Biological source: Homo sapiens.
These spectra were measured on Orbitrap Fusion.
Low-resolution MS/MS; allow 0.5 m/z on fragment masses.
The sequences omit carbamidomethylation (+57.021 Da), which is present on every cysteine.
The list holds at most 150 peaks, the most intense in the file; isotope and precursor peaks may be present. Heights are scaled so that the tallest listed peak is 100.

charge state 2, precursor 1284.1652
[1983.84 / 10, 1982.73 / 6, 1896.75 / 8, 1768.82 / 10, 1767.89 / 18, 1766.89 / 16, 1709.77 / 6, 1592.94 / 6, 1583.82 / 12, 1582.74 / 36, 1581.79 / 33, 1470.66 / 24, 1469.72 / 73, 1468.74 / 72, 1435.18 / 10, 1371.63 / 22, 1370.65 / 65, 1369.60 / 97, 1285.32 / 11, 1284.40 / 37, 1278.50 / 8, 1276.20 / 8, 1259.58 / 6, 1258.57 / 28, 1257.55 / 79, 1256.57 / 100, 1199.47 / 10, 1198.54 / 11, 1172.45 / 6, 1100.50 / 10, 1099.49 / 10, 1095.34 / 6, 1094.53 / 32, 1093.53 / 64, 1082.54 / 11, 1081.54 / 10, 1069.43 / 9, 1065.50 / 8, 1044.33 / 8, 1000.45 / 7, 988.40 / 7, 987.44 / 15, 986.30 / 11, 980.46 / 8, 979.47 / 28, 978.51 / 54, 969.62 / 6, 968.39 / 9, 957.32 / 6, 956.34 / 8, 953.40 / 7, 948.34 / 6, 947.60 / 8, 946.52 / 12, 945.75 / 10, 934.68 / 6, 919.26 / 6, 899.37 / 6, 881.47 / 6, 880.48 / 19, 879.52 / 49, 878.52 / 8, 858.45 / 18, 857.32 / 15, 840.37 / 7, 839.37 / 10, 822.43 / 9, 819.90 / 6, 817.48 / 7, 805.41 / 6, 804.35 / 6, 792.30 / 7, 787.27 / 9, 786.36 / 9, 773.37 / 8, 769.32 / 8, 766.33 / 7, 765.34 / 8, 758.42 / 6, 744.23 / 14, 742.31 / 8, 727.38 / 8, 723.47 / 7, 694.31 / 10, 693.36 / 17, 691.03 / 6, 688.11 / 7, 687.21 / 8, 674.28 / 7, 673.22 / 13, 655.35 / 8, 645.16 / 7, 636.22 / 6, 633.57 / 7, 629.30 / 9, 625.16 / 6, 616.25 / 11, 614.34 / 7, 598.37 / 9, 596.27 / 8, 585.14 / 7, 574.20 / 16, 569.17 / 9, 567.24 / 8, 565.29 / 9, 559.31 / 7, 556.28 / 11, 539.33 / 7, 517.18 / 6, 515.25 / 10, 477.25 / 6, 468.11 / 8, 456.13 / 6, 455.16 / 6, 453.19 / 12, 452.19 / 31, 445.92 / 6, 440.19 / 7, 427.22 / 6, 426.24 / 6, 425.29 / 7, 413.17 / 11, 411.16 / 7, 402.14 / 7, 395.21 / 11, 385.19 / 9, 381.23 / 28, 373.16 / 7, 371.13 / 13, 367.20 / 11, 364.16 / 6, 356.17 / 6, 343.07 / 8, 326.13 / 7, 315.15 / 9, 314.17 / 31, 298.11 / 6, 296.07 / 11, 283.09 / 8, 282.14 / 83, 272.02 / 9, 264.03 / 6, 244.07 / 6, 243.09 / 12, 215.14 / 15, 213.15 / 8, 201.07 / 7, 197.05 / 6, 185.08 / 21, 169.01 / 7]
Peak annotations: 185.08: y(1), 282.14: y(2), 381.23: y(3), 452.19: y(4), 565.29: y(5), 693.36: y(6), 822.43: y(7), 879.52: y(8), 978.51: y(9), 1093.53: y(10), 1256.57: y(11), 1369.60: y(12), 1468.74: y(13), 1581.79: y(14), 1766.89: y(16), 243.09: b(2), 314.17: b(3), 413.17: b(4), 585.14: b(6), 858.45: b(9), 986.30: b(10), 1099.49: b(11), 1198.54: b(12), 264.03: y(2)-H2O, 364.16: y(3)-NH3, 804.35: y(7)-H2O, 805.41: y(7)-NH3, 296.07: b(3)-H2O, 395.21: b(4)-H2O, 567.24: b(6)-H2O, 968.39: b(10)-H2O, 1081.54: b(11)-H2O, 1082.54: b(11)-NH3, 215.14: a(2), 385.19: a(4), 773.37: a(8), 453.19: y(4) M+1, 694.31: y(6) M+1, 880.48: y(8) M+1, 979.47: y(9) M+1, 1094.53: y(10) M+1, 1199.47: b(12) M+1, 1257.55: y(11) M+1, 1370.65: y(12) M+1, 1469.72: y(13) M+1, 1582.74: y(14) M+1, 1767.89: y(16) M+1
Sequence: EIAVGDSEGQIVIYDVGEQIAVPR(+10) - 0.99
PTMs: a heavy SILAC label on R24
Calculated monoisotopic mass: 2566.3154 Da
Error: +0.2 ppm
Backbone bonds with an ion: 20 of 23
Species: Homo sapiens
Order taken from the database: E1-I2, G5-D6, S7-E8